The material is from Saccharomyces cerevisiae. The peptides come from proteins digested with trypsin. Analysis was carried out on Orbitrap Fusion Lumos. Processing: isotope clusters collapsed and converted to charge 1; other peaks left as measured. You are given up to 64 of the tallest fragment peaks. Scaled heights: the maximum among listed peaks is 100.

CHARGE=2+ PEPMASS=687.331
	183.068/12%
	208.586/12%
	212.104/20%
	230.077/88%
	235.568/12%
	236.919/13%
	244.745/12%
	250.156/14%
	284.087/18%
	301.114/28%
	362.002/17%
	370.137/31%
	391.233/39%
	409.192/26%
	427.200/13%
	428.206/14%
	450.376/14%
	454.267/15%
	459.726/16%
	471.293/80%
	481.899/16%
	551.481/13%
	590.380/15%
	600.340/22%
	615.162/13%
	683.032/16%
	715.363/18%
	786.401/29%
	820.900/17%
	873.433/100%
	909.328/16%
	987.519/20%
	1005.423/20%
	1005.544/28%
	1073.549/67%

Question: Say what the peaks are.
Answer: 471.293 (y(4)) | 600.340 (y(5) +E) | 715.363 (y(6) +D) | 786.401 (y(7) +A) | 873.433 (y(8) +S) | 1073.549 (y(10) +SL) | 230.077 (b(2) +ND) | 301.114 (b(3) +A) | 454.267 (y(4)-NH3) | 284.087 (b(3)-NH3) | 370.137 (b(4)-H2O) | 212.104 (PN internal)

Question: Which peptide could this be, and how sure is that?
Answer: NDASLSADEPNLK
Confidence: 99%

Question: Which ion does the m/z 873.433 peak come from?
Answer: m/z 873.433 corresponds to y(8), i.e. the last 8 residues (SADEPNLK), charge 1+.

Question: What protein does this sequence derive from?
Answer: Myosin-2 (MYO2, P19524), residues 354 to 366.